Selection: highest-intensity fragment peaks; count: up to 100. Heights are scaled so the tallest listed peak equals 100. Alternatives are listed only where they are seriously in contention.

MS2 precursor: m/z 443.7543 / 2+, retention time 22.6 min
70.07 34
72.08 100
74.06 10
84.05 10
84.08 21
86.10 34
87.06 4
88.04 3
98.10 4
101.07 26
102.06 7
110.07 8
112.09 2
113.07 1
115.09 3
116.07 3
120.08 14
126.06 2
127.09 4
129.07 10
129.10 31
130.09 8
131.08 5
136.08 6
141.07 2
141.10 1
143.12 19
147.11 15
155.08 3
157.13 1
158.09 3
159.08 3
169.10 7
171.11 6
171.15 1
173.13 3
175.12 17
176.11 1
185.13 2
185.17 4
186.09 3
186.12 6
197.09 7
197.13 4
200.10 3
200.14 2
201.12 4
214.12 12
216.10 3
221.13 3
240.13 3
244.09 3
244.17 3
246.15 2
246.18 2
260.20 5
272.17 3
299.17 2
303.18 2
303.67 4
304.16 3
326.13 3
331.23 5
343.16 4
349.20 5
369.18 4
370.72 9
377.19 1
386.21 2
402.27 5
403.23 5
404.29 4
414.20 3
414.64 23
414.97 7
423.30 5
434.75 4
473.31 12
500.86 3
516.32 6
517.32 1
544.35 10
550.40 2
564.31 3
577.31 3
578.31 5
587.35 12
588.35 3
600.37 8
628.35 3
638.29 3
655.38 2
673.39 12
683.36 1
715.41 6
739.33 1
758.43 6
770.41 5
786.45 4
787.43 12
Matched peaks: 147.11 = y1, 260.20 = y2, 331.23 = y3, 402.27 = y4, 473.31 = y5, 544.35 = y6, 673.39 = y7, 787.43 = y8, 214.12 = b2, 343.16 = b3, 414.20 = b4, 129.10 = y1-H2O, 130.09 = y1-NH3, 655.38 = y7-H2O, 770.41 = y8-NH3, 197.09 = b2-NH3, 326.13 = b3-NH3, 186.12 = a2, 386.21 = a4, 434.75 = parent-H2O 2+, 72.08 = imm. V, 84.05 = imm. E-H2O, 84.08 = imm. K-NH3, 86.10 = imm. L/I, 87.06 = imm. N, 102.06 = imm. E
Candidates:
- VNEAAAALK (prob. 99%)
Error: +2.3 ppm
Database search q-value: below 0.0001
Observed mass: 885.494 Da
Stretches of unproven order: none

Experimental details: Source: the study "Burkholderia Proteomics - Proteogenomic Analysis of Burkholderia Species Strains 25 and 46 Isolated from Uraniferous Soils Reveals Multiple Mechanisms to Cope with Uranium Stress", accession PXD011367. Organism(s): Burkholderia sp. H5.7(2011). Sample details: strain: SRS-46; genome: SAMN08567954; material: cells; treatment: uranyl nitrate; dose: 1000 µM uranium; time: 1 day; medium: 4 M medium with 0.04% yeast extract. Digestion enzyme: trypsin. The instrument in this experiment was Q Exactive.